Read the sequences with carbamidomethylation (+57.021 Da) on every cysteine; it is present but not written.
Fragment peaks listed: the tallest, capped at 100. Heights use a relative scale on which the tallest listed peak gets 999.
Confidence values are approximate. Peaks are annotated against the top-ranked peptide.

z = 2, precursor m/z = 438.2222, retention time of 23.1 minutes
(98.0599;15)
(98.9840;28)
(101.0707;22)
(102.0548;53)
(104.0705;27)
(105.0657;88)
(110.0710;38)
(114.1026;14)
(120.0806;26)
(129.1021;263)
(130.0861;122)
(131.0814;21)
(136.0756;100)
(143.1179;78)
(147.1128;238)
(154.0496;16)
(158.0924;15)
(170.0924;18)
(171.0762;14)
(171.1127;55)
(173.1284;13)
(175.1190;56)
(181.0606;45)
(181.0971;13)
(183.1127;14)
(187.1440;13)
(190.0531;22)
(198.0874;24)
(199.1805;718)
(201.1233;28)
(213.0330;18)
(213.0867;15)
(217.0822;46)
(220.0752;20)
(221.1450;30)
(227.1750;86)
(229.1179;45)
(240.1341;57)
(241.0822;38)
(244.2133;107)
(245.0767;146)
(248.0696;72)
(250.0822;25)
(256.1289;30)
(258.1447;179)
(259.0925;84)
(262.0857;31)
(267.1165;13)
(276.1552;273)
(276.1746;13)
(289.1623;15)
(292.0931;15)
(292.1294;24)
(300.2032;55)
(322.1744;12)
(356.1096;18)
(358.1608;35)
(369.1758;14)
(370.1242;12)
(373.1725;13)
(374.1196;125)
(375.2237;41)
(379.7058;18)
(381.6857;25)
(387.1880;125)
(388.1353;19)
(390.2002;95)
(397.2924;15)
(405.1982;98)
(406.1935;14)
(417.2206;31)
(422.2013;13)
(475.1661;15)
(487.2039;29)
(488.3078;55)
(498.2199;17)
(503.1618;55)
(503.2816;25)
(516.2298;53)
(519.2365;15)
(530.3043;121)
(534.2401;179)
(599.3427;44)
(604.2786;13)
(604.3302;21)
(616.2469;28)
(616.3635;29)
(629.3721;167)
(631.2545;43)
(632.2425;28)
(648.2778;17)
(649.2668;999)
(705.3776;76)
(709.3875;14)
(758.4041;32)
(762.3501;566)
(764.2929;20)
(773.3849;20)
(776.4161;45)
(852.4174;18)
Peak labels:
  147.1128 y1
  276.1552 y2
  405.1982 y3
  534.2401 y4
  649.2668 y5
  762.3501 y6
  227.1750 b2
  129.1021 y1-H2O
  130.0861 y1-NH3
  258.1447 y2-H2O
  387.1880 y3-H2O
  516.2298 y4-H2O
  631.2545 y5-H2O
  632.2425 y5-NH3
  199.1805 a2
  201.1233 ID-CO internal
  217.0822 DE-CO internal
  229.1179 ID internal
  241.0822 EE-H2O internal
  245.0767 DE internal
  259.0925 EE internal
  356.1096 DEE-H2O internal
  358.1608 IDE internal
  370.1242 EEE-H2O internal
  374.1196 DEE internal
  388.1353 EEE internal
  487.2039 IDEE internal
  503.1618 DEEE internal
  102.0548 E immonium
Putative peptide: IIDEEEK - 98%
Mods: none | Theoretical neutral mass: 874.4284 Da | Precursor error: +1.7 ppm | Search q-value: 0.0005 | Order not fixed by the main ion series: none

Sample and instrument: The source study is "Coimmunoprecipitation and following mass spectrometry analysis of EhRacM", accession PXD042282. Organism: Entamoeba histolytica HM-1:IMSS. Experimental condition: strain: HM-1:IMSS; material: trophozoites; genotype: empty vector (pEhEx-HA mock); treatment: DSP crosslinking; medium: BIS medium; extract: anti-HA co-immunoprecipitation eluate. The digesting enzyme was trypsin. Instrument | Orbitrap Fusion Lumos.